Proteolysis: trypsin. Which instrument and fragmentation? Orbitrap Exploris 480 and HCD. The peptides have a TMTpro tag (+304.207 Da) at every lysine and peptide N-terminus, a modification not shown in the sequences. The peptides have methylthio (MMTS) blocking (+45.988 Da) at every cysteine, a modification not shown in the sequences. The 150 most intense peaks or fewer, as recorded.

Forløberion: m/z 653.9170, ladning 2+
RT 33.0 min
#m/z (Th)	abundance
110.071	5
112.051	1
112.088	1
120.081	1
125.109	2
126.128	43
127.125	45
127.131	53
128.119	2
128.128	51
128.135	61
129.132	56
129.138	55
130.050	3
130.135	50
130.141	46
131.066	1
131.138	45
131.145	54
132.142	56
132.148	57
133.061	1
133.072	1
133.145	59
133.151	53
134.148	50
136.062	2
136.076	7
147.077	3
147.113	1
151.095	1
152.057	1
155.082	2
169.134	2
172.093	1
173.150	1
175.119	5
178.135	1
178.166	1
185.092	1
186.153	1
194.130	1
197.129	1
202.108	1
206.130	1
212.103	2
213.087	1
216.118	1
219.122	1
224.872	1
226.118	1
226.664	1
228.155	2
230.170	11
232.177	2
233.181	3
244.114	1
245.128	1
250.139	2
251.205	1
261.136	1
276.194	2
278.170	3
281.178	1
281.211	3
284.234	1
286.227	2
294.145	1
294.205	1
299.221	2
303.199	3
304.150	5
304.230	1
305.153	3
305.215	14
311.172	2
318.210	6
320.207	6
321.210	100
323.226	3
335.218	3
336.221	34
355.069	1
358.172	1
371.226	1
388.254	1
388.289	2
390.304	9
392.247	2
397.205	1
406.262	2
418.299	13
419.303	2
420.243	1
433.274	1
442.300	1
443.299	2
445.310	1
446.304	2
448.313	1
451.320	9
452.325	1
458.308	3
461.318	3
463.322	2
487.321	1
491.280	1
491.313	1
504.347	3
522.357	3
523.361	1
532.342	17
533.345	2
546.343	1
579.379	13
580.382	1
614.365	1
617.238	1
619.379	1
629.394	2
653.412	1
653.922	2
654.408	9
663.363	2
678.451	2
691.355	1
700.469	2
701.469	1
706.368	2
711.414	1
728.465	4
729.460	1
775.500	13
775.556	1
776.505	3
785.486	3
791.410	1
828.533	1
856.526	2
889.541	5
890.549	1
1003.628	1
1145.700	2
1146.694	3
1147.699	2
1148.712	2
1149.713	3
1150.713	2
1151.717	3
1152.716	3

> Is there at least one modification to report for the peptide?
No modifications to list.

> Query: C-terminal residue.
It is lysine (K).

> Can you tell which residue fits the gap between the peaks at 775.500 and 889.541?
That is a gap of 114.041, so it matches asparagine (N) (residue mass 114.043).

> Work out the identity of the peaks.
126.128 [reporter ion], 127.125 [reporter ion], 127.131 [reporter ion], 128.128 [reporter ion], 128.135 [reporter ion], 129.132 [reporter ion], 129.138 [reporter ion], 130.135 [reporter ion], 130.141 [reporter ion], 131.138 [reporter ion], 131.145 [reporter ion], 132.142 [reporter ion], 132.148 [reporter ion], 133.145 [reporter ion], 133.151 [reporter ion], 134.148 [reporter ion], 305.215 [intact tag], 311.172 [internal NPV], 388.254 [y5++], 390.304 [a1], 418.299 [b1], 419.303 [b1 iso1], 451.320 [y1], 452.325 [y1 iso1], 504.347 [a2], 522.357 [y2], 523.361 [y2 iso1], 532.342 [b2], 533.345 [b2 iso1], 579.379 [y3], 580.382 [y3 iso1], 629.394 [b3], 653.922 [prec++], 678.451 [y4], 700.469 [a4], 701.469 [a4 iso1], 728.465 [b4], 775.500 [y5], 776.505 [y5 iso1], 785.486 [b5], 828.533 [a6], 856.526 [b6], 889.541 [y6], 890.549 [y6 iso1]

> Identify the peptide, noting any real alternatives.
LNPVGAK (secure, 99%)

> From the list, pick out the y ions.
y1, y2, y3, y4, y5 and y6.